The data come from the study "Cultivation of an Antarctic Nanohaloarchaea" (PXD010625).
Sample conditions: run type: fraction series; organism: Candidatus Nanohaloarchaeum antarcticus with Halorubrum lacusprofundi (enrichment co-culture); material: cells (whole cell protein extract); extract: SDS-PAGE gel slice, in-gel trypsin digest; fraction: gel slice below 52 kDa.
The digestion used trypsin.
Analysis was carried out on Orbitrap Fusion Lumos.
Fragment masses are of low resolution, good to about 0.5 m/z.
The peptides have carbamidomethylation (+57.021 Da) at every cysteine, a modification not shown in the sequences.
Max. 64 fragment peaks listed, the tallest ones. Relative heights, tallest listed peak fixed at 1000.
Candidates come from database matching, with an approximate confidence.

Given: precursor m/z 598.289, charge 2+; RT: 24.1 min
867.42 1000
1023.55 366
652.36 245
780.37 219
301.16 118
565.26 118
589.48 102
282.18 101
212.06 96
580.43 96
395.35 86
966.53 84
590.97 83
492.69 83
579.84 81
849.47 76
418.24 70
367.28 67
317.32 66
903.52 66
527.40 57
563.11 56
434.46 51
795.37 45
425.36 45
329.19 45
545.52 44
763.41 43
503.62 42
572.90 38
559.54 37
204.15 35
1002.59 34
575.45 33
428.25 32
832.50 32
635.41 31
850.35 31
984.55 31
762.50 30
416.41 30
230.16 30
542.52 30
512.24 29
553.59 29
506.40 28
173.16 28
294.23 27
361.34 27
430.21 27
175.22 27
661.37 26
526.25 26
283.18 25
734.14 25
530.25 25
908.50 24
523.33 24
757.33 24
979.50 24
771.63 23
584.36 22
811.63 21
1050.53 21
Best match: ATGVSQSFGGER
Match probability: 99%
Modified residues: none
Formula: C49H78N16O19
Monoisotopic mass: 1194.5629 Da
Measured neutral mass: 1194.563 Da
Fragment matches: b2 (173.16), y1 (175.22), b3-H2O (212.06), b3 (230.16), a4 (301.16), b4 (329.19), y3 (361.34), y4 (418.24), y10++ (512.24), b6-H2O (526.25), y5 (565.26), precursor-H2O++ (589.48), y6-NH3 (635.41), y6 (652.36), y7-NH3 (763.41), y7 (780.37), y8-H2O (849.47), y8 (867.42), y9 (966.53), y10 (1023.55)